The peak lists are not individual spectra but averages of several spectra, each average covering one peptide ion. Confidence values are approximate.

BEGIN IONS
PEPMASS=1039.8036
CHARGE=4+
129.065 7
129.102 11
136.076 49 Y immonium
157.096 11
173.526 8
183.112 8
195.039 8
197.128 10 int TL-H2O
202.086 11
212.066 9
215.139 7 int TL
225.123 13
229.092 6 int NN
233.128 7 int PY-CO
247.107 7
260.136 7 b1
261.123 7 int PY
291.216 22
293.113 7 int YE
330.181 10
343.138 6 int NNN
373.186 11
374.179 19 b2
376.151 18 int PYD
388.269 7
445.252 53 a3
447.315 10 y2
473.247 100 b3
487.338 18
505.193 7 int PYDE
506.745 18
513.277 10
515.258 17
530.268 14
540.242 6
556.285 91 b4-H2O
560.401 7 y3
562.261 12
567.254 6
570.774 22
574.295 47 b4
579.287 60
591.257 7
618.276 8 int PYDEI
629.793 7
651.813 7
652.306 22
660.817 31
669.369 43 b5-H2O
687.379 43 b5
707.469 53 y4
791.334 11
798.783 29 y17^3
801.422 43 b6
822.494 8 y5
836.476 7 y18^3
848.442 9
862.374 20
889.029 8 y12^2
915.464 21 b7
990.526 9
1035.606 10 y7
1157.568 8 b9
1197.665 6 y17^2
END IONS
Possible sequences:
1) [+144.1021]-DNVTLNNNQYELSLPYDEIQLIK[+144.1021]DNVDFIK[+144.1021]R (prob. 99%)
Calculated monoisotopic mass: 4155.1854 Da | Explained intensity: 62% | Order taken from the database: N8-Q9, Y10-S13, P15-I19, Q20-D24, N25-V26, K30-R31

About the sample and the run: Sample origin: Plasmodium falciparum. Ion dissociation was performed by HCD.